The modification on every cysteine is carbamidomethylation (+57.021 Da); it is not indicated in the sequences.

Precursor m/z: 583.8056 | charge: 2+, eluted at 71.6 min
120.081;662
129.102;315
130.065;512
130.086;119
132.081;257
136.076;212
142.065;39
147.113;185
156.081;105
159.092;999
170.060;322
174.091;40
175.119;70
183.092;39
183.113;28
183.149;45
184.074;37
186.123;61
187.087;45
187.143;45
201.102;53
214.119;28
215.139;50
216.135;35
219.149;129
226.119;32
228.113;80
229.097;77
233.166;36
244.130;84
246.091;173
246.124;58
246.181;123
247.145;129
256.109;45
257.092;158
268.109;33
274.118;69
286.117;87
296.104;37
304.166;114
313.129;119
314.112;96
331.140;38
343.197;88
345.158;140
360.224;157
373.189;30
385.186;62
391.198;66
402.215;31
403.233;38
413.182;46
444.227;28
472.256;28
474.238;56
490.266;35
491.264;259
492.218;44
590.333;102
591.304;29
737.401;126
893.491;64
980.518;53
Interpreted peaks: y1 147.11, y2 246.18, y3 360.22, y4 491.26, y5 590.33, y6 737.40, y8 893.49, y9 980.52, b2 274.12, b3 331.14, y1-H2O 129.10, y1-NH3 130.09, y3-NH3 343.20, y4-NH3 474.24, b2-H2O 256.11, b3-H2O 313.13, a2 246.12, int. NV-CO 186.12, int. NV 214.12, int. VF-CO 219.15, int. SGV-H2O 226.12, int. SGV 244.13, int. MN 246.09, int. VF 247.15, int. GVF 304.17, int. VMN 345.16, int. SGVF 391.20, int. GVFV 403.23, int. VMNV 444.23, imm F 120.08, imm W 159.09
Candidates, best first:
  WSGVFVMNVK, high, 99%
PTMs: none
Error: +1.1 ppm
Intensity explained: 62%
Backbone bonds with an ion: 9 of 9
Protein: Adenylate/guanylate cyclase catalytic domain protein (TDE_0401, Q73QP2)

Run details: Biological source: Treponema denticola ATCC 35405. Cleaved with trypsin. Instrument: Q Exactive.